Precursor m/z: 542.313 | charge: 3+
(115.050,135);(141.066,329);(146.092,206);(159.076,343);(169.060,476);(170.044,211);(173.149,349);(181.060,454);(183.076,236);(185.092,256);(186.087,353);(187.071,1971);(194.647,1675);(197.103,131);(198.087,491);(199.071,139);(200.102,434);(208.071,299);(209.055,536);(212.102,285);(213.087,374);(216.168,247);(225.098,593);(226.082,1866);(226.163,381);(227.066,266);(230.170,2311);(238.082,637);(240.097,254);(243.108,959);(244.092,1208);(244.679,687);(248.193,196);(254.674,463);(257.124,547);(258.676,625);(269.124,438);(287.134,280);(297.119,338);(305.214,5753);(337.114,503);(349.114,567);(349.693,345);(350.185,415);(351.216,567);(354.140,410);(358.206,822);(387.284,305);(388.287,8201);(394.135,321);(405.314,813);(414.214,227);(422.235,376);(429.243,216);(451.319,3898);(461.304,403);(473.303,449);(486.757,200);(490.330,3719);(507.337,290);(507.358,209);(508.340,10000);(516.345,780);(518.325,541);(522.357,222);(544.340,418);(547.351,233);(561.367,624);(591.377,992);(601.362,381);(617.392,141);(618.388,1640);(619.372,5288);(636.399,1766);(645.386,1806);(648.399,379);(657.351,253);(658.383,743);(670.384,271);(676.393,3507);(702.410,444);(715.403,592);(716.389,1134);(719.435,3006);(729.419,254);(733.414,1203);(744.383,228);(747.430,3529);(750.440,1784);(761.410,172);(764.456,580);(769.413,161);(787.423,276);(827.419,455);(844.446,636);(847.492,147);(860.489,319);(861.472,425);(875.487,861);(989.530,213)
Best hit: K(tmtpro)GEGAQNQGK(tmtpro) (near certain)
Modifications: a TMTpro tag on K1 and a TMTpro tag on K10 | Monoisotopic mass: 1623.9190 Da | Intensity explained: 62% | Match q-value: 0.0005 | Organism: Mus musculus
Marked peaks: internal GE-CO 159.076, internal GE-H2O 169.060, internal QG 186.087, internal GE 187.071, internal AQ 200.102, internal GEG-H2O 226.082, y1++ 226.163, internal QN 243.108, internal GEG 244.092, y2++ 254.674, internal GAQ 257.124, tag ion 305.214, a1 405.314, b6-H2O++ 429.243, y1 451.319, b2-NH3 473.303, b7-NH3++ 486.757, b2 490.330, y2 508.340, a3 591.377, b3-H2O 601.362, y3-H2O 618.388, b3 619.372, y3 636.399, a4 648.399, b4-H2O 658.383, b4 676.393, a5 719.435, b5-H2O 729.419, y4-NH3 733.414, b5 747.430, y4 750.440, a6 847.492, y5-NH3 861.472, b6 875.487, b7 989.530

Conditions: The sample material stems from Mus musculus. Sample conditions: material: chondrocytes; extract: total protein (unenriched); fraction: 12. Proteins were digested with trypsin. Spectrometer: Orbitrap Fusion Lumos.